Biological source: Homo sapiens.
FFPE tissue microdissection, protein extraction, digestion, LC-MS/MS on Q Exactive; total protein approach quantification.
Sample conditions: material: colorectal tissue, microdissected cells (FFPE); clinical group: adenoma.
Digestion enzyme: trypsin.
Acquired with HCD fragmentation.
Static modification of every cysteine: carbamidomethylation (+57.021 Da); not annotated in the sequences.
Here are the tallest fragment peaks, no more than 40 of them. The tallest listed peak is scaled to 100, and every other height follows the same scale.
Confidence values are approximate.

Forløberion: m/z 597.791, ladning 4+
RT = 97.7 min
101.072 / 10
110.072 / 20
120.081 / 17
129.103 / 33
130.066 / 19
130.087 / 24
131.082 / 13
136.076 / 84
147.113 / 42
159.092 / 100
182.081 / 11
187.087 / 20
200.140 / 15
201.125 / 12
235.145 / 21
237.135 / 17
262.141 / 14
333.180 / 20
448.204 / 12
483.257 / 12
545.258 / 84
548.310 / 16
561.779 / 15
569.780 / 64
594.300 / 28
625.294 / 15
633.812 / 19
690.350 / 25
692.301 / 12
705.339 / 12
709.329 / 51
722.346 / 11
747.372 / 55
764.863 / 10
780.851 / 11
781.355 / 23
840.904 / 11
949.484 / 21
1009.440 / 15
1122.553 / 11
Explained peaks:
y1	147.113
y2	262.141
y3	333.180
y4	448.204
y5	545.258
y10++	569.780
y11++	633.812
y12++	690.350
y13++	747.372
b6	709.329
b8	1009.440
b9	1122.553
b9++	561.779
y1-H2O	129.103
y1-NH3	130.087
y11-NH3++	625.294
b6-NH3	692.301
int PRQPD	594.300
imm(Q)	101.072
imm(H)	110.072
imm(W)	159.092
Peptide: NSHEQLWNIQPRQPDPDADK - 0.99
Mods: none
Share of listed intensity explained: 65%
Bonds covered: 10 of 19
Species: Homo sapiens
Neutral mass: 2387.135 Da